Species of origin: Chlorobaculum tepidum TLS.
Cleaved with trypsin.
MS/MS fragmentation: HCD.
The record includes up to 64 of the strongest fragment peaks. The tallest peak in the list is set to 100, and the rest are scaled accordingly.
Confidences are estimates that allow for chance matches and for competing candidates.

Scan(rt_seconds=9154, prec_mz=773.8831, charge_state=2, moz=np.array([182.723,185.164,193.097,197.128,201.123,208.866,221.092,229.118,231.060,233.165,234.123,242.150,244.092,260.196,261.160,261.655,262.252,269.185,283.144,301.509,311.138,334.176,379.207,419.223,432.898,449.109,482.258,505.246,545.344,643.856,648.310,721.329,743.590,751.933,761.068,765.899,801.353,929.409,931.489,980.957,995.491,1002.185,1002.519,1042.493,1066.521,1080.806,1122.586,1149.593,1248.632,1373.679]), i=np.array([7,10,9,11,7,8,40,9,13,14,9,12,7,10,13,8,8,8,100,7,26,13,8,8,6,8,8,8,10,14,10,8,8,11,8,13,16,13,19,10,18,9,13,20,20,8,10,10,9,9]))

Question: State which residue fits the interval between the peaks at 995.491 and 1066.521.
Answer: The distance between the peaks is 71.030, which fits the residue mass of alanine (A), 71.037.

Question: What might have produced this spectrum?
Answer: YGLFASEM[Oxidation]SWVLK
Confidence: very high

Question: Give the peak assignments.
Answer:
mz,ion
193.097,a2
221.092,b2
260.196,y2
334.176,b3
545.344,y4
931.489,y8-CH4SO
995.491,y8
1002.519,y9-CH4SO
1066.521,y9
1149.593,y10-CH4SO

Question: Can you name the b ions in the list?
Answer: b2 and b3.

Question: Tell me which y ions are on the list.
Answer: y2, y4, y8 and y9.